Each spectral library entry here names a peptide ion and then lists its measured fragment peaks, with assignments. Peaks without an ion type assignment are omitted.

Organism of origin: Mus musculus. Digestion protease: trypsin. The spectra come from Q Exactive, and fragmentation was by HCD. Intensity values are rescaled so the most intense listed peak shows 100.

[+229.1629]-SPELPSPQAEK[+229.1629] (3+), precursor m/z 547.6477
101.071  12 = imm Q,
102.055  8 = imm E,
230.170  100 = tag ion,
317.202  25 = b1,
343.704  9 = y4-H2O++,
376.275  61 = y1,
392.722  8 = y5-NH3++,
401.237  12 = y5++,
505.318  23 = y2,
515.297  11 = a3,
543.297  67 = b3,
576.354  48 = y3,
628.386  14 = a4,
656.382  51 = b4,
687.386  16 = y4-NH3,
704.413  11 = y4,
801.464  13 = y5,
812.466  8 = a6,
840.466  13 = b6
Match confidence: 99%

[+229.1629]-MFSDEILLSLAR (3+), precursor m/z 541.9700
102.055  17 = imm E,
120.081  20 = imm F,
158.092  11 = y1-NH3,
173.128  12 = int LS-CO,
175.119  42 = y1,
199.180  16 = int IL-CO,
201.123  12 = int LS,
227.175  8 = int IL,
229.129  19 = y2-NH3,
230.170  28 = tag ion,
245.076  5 = int DE,
246.156  10 = y2,
296.197  9 = int LLS-H2O,
314.207  6 = int LLS,
333.215  6 = a1,
342.212  6 = y3-NH3,
359.239  11 = y3,
361.210  21 = b1,
446.271  64 = y4,
508.279  14 = b2,
559.355  60 = y5,
577.300  5 = b3-H2O,
595.310  9 = b3,
672.439  46 = y6,
710.337  80 = b4,
785.523  5 = y7,
811.385  25 = a5,
839.379  100 = b5,
924.467  8 = a6,
952.463  25 = b6
Match confidence: 99%

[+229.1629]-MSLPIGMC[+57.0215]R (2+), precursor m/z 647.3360
104.053  10 = imm M,
112.087  6 = imm R-NH3,
133.043  20 = imm C(cam),
158.092  10 = y1-NH3,
175.119  34 = y1,
230.170  100 = tag ion,
268.165  12 = int PIG,
318.122  27 = y2-NH3,
333.215  16 = a1,
361.210  24 = b1,
420.247  7 = a2,
448.242  41 = b2,
506.184  9 = y4-NH3,
523.211  7 = y4,
533.331  16 = a3,
543.317  8 = b3-H2O,
561.326  51 = b3,
716.320  17 = y6-NH3,
733.347  30 = y6,
771.461  11 = b5,
828.483  23 = b6,
846.429  8 = y7,
933.463  24 = y8
Match confidence: 99%

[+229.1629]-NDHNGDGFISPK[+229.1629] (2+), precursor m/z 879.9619
110.072  7 = imm H,
230.170  79 = tag ion,
344.213  17 = b1,
376.276  29 = y1,
459.240  78 = b2,
473.328  100 = y2,
560.360  40 = y3,
568.304  8 = a3,
596.298  17 = b3,
673.443  11 = y4,
710.340  16 = b4,
865.364  7 = b6-NH3,
870.953  8 = precursor-H2O++,
877.533  27 = y6,
882.389  33 = b6,
939.410  9 = b7,
1049.584  9 = y8,
1058.485  14 = a8,
1086.478  19 = b8,
1171.571  6 = a9,
1199.562  14 = b9,
1268.581  9 = b10-H2O,
1286.595  8 = b10,
1300.684  11 = y10
Match confidence: 99%